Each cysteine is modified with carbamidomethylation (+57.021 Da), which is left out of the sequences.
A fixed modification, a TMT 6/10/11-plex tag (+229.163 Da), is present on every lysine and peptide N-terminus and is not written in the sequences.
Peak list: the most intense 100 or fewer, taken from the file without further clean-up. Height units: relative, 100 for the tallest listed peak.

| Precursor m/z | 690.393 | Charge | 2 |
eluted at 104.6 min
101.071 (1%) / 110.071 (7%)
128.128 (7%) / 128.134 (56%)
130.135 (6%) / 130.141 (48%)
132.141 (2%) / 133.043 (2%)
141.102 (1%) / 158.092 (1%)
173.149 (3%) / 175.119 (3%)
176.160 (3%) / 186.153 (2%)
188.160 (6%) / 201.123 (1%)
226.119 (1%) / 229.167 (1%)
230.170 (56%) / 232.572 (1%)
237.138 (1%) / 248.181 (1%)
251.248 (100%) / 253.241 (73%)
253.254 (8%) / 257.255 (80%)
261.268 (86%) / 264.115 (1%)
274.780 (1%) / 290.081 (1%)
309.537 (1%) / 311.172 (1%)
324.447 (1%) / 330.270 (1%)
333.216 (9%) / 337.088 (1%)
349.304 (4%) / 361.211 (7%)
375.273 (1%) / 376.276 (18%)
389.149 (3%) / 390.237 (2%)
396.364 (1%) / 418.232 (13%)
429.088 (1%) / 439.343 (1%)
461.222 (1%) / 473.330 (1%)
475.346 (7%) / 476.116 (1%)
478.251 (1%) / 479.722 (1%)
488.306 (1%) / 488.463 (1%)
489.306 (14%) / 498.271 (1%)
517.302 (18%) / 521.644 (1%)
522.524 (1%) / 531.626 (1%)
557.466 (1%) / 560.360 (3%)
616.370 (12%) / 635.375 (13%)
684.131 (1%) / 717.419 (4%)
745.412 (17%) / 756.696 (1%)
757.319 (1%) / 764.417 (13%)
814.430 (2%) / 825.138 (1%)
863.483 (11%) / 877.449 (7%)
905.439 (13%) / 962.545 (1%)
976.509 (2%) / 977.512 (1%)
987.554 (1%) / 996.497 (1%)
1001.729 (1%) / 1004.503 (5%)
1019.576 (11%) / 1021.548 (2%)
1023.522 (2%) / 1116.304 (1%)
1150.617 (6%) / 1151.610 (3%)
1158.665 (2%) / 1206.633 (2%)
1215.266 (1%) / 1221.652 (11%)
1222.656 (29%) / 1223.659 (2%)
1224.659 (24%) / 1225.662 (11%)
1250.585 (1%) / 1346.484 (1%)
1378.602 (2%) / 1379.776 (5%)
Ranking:
* MGVVECVK (prob. 99%)
Share of listed intensity explained: 42%; Cleavages seen: 7 of 7; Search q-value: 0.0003; From protein: Peptidase M24 domain-containing protein (MGAL_10B088931, A0A8B6DFV3); Organism: Mytilus galloprovincialis; Residues the ladder does not order: none
Fragment annotation: reporter 128.128, reporter 128.134, reporter 130.135, reporter 130.141, C(cam) immonium 133.043, tag ion 230.170, a(1) 333.216, b(1) 361.211, y(1) 376.276, VEC internal 389.149, a(2) 390.237, b(2) 418.232, y(2) 475.346, a(3) 489.306, b(3) 517.302, b(4) 616.370, y(3) 635.375, a(5) 717.419, b(5) 745.412, y(4) 764.417, y(5) 863.483, a(6) 877.449, b(6) 905.439, y(6) 962.545, b(7) 1004.503, y(7) 1019.576, precursor 1379.776

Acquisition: Organism: Mytilus galloprovincialis. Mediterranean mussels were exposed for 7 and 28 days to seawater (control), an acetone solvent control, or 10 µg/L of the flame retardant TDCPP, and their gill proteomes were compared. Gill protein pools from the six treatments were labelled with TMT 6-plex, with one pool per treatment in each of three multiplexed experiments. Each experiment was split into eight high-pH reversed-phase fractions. Sample details: run type: fraction series; material: gills; mixed conditions: control, solvent control (acetone) and TDCPP 10 µg/L at 7 and 28 days; extract: high pH reversed-phase peptide fraction; fraction: fraction 5. Digestion of the proteins employed trypsin. Measurements were performed with LTQ Orbitrap Elite as the instrument.